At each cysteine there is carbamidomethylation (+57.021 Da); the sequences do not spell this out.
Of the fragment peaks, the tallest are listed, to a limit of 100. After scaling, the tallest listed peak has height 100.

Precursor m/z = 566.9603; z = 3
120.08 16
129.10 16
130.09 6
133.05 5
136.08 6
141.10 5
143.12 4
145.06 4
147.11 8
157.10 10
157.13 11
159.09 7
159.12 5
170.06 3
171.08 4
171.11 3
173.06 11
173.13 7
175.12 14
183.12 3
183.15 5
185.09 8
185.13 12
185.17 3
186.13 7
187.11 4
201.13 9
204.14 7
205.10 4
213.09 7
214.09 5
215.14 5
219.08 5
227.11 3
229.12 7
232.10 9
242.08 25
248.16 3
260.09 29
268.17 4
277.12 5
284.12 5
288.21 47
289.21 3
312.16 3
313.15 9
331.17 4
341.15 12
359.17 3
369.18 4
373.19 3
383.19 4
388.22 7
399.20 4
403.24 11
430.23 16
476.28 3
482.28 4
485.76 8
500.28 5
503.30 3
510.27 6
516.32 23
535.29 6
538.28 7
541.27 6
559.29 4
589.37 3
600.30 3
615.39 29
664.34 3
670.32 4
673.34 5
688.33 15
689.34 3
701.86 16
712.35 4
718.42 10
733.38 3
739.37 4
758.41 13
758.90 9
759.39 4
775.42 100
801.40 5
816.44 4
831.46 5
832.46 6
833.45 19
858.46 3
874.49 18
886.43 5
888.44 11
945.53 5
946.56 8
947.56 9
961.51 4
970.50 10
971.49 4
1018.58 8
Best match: IDVTAPDVSIEEPEGK
Confidence: probable, 90%
Close rivals: n/a
Modifications: none | Monoisotopic mass: 1697.8360 Da | Precursor mass error: +13.6 ppm | Bonds covered: 10 of 15 | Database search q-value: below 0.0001 | Organism: Homo sapiens | Order not fixed by the main ion series: I1-D2, V3-A5, P6-D7, P13-E14
Peaks accounted for: y1-H2O (129.10), y1-NH3 (130.09), y1 (147.11), y2-NH3 (187.11), a2 (201.13), y2 (204.14), b2 (229.12), y4 (430.23), b5 (500.28), y5-H2O (541.27), y5 (559.29), y11^2 (600.30), y6-H2O (670.32), y6 (688.33), b7 (712.35), y7 (801.40), y8 (888.44), y9-NH3 (970.50)

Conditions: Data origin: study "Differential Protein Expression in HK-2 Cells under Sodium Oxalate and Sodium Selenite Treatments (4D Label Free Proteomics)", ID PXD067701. In terms of species, the sample is from Homo sapiens. Digested with trypsin. Fragmentation was carried out by HCD, with Q Exactive as the instrument.